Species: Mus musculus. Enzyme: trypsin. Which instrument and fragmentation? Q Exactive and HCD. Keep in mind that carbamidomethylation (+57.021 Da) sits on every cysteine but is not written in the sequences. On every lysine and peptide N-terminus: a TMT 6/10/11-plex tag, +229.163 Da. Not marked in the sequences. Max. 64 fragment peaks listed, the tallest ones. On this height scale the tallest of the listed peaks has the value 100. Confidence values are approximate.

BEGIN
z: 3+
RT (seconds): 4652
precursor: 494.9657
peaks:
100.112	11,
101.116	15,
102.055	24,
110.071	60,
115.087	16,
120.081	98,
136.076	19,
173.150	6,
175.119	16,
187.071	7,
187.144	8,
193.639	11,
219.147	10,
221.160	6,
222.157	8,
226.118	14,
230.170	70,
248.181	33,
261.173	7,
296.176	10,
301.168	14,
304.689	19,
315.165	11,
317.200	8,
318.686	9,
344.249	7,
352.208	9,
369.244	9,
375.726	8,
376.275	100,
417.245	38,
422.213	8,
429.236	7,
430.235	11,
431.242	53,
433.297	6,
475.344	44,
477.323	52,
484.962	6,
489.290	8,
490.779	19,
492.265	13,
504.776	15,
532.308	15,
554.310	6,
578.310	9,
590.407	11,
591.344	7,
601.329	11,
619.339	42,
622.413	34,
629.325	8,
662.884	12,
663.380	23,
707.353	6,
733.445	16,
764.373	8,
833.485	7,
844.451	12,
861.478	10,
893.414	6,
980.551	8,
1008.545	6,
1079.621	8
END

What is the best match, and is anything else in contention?
RYSPQFVK (confidence 99%)

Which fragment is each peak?
- y1, 376.275
- y2, 475.344
- y3, 622.413
- b1^2, 193.639
- b3^2, 318.686
- b5, 861.478
- b5^2, 431.242
- b6, 1008.545
- b6^2, 504.776
- b7^2, 554.310
- y4-17, 733.445
- b2-17, 532.308
- b3-17, 619.339
- b5-17, 844.451
- a5, 833.485
- a6, 980.551
- parent-17^3, 489.290
- internal PQ, 226.118
- imm F, 120.081
- imm Y, 136.076
- intact tag, 230.170

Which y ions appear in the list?
y1, y2 and y3.

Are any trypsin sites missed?
Uncut after R1; total 1.

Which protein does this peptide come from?
Glycosyltransferase 8 domain-containing protein 1 (Glt8d1, Q6NSU3), residues 315 to 322.